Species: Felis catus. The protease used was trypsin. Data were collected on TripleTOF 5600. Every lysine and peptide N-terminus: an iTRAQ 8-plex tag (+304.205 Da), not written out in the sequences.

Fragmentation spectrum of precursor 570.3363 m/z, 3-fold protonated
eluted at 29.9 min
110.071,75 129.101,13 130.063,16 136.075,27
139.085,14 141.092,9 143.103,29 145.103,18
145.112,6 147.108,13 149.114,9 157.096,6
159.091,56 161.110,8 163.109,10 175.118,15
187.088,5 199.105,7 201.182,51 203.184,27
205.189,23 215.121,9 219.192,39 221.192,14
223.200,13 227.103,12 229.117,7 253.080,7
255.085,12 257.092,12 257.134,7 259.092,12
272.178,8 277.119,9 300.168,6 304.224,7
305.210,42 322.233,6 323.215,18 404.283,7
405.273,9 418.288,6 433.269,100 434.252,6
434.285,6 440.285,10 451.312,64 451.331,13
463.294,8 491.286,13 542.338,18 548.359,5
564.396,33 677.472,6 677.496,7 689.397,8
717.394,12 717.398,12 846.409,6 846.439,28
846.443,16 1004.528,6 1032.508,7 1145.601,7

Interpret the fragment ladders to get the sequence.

Precursor record: m/z 570.3363 | charge 3+ | neutral mass 1707.987 Da.

The y series goes from the C-terminus, and its starting value is water plus a proton (19.018):
y1 451.312: +432.294 = K(+304.21)
y2 564.396: +113.084 = L/I
y3 677.496: +113.100 = L/I
End of the y ladder to MH+: 1031.50 = a stretch of undetermined residues

Reading from the N-terminal end, the b series starts at a proton (1.007):
b1 433.269: +432.262 = Q with the terminal +304.21
b3 717.398: +284.129 = tentatively F + H, order unknown
b4 846.439: +129.041 = E
b5 1032.508: +186.069 = W
b6 1145.601: +113.093 = L/I
What remains between the final b ion and the whole peptide (MH+, less water)? 545.38 = tentatively K(+304.21) + L/I, order unknown

Reading, N- to C-terminus: Q[284.129]EWLLK (unresolved stretches are given as masses). I and L are not distinguished.

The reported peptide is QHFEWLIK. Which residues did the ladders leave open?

284.129 = HF (calculated 284.127)
The peptide's calculated mass is 1707.992 Da.

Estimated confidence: 99%
Fragment ions:
| m/z | ion |
|---|---|
| 110.071 | imm. H |
| 159.091 | imm. W |
| 305.210 | whole tag |
| 405.273 | a1 |
| 433.269 | b1 |
| 434.285 | y1-NH3 |
| 451.312 | y1 |
| 542.338 | a2 |
| 564.396 | y2 |
| 677.496 | y3 |
| 689.397 | a3 |
| 717.398 | b3 |
| 846.439 | b4 |
| 1004.528 | a5 |
| 1032.508 | b5 |
| 1145.601 | b6 |